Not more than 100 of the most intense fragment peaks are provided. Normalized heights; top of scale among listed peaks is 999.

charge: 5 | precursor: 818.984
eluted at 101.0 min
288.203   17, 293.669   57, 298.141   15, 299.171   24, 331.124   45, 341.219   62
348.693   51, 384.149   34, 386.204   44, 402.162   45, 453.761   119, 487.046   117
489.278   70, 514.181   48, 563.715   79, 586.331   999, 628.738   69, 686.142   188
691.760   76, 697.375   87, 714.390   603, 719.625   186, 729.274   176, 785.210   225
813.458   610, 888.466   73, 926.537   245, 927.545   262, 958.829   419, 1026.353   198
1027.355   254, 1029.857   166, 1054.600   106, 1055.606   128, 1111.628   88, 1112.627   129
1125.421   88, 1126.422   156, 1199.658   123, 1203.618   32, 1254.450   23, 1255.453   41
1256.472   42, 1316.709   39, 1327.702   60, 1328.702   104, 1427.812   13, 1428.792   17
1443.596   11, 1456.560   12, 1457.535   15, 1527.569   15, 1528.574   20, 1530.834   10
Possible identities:
1. SLQEQNSHDAMDSYYDYIWDVTILEYLTYLHHK [0.60]
2. none of these [0.40]
Neutral mass: 4089.884 Da
Ions assigned: 697.375 (y5+), 1203.618 (y9+), 1316.709 (y10+), 1443.596 (b13+), 1530.834 (y12+)

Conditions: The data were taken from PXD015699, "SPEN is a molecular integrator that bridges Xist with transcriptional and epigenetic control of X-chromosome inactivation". The sample is from Mus musculus. The sample: material: nuclear extract; extract: GFP-trap immunoprecipitate. Proteolytic enzyme: trypsin. The fragmentation method was HCD, and the measurements were made on Q Exactive HF-X.